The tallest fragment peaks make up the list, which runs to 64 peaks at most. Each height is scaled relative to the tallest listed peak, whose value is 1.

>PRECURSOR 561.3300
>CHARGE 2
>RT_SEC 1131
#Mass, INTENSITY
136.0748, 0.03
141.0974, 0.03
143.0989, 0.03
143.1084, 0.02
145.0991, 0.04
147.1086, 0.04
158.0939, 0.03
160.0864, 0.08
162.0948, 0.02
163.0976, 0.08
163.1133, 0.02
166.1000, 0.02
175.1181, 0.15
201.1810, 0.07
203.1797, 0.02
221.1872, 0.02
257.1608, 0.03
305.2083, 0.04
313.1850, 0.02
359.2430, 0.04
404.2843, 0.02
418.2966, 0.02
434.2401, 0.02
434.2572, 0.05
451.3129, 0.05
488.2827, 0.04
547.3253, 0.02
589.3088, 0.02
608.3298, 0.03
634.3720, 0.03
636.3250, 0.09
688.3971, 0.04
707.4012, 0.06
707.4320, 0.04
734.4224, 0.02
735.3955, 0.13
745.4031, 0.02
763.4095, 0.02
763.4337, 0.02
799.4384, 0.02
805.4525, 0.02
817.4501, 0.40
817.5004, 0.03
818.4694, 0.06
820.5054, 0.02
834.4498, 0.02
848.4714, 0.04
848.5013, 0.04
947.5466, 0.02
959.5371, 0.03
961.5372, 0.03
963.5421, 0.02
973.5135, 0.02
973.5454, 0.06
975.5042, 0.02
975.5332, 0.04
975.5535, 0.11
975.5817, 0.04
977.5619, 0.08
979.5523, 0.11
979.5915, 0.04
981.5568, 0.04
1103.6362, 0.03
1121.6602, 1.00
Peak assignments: 175.1181 [y1]; 359.2430 [y3]; 488.2827 [y4]; 688.3971 [y6]; 434.2572 [b1]; 634.3720 [b3]; 763.4095 [b4]; 834.4498 [b5]; 947.5466 [b6]; 158.0939 [y1-NH3]; 745.4031 [b4-H2O]
Best candidate: [iTRAQ8plex]-ELSEALR (prob. 75%) or [iTRAQ8plex]-ELSEAIR (prob. 15%)
Neutral mass: 1120.645 Da

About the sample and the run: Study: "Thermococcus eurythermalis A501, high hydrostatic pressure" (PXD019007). The sample was taken from Thermococcus eurythermalis. Experimental condition: strain: A501; material: cells; medium: Thermococcales rich medium; genome: CP008887-CP008888. Proteolysis: trypsin. The instrument used was TripleTOF 5600.